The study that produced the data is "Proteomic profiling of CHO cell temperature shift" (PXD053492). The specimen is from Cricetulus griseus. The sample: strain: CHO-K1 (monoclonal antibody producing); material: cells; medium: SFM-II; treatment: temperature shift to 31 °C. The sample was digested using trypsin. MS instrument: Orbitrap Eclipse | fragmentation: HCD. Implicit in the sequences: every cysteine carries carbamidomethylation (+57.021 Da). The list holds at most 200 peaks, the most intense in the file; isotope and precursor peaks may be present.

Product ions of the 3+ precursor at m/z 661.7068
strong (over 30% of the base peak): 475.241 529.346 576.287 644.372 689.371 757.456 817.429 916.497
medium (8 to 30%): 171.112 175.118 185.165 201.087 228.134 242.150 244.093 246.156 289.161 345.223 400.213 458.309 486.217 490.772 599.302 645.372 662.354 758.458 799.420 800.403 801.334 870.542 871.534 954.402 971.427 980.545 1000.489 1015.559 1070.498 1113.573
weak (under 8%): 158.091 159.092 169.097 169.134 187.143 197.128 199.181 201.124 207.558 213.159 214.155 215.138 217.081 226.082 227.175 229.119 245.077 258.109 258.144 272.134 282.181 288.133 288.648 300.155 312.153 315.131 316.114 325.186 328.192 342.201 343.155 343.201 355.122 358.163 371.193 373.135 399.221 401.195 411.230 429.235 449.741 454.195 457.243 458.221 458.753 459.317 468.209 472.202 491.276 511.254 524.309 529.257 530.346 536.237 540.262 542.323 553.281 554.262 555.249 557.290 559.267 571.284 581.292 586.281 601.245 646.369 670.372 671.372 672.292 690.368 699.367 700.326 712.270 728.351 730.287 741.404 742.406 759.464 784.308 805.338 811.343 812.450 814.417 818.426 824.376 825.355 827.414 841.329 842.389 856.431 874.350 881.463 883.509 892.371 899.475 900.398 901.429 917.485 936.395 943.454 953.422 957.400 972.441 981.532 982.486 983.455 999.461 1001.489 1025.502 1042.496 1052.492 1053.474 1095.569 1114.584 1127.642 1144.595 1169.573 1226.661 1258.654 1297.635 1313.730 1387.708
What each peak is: 158.091 y1-NH3+; 175.118 y1+; 185.165 a2+; 213.159 b2+; 246.156 y2+; 258.144 int SGL; 300.155 int LDA; 315.131 int QAD; 328.192 b3+; 342.201 int LLD; 345.223 y3+; 399.221 int DALV; 411.230 b4-H2O+; 429.235 b4+; 458.221 int DTLQ; 458.309 y4+; 459.317 y4+ M+1; 524.309 b5-H2O+; 529.346 y5+; 530.346 y5+ M+1; 542.323 b5+; 644.372 y6+; 645.372 y6+ M+1; 646.369 y6+ M+2; 670.372 b6+; 671.372 b6+ M+1; 741.404 b7+; 742.406 b7+ M+1; 757.456 y7+; 758.458 y7+ M+1; 759.464 y7+ M+2; 856.431 b8+; 870.542 y8+; 982.486 b10-H2O+; 983.455 b10-NH3+; 1000.489 b10+; 1001.489 b10+ M+1; 1095.569 b11-H2O+; 1113.573 b11+; 1114.584 b11+ M+1; 1226.661 b12+; 1313.730 y13+
Plausible peptides:
#1 LVDTLQADSGLLLDALVAR (99%)
Modified residues: none; Calculated monoisotopic mass: 1982.1048 Da; Mass error: -3.1 ppm; Intensity explained: 30%; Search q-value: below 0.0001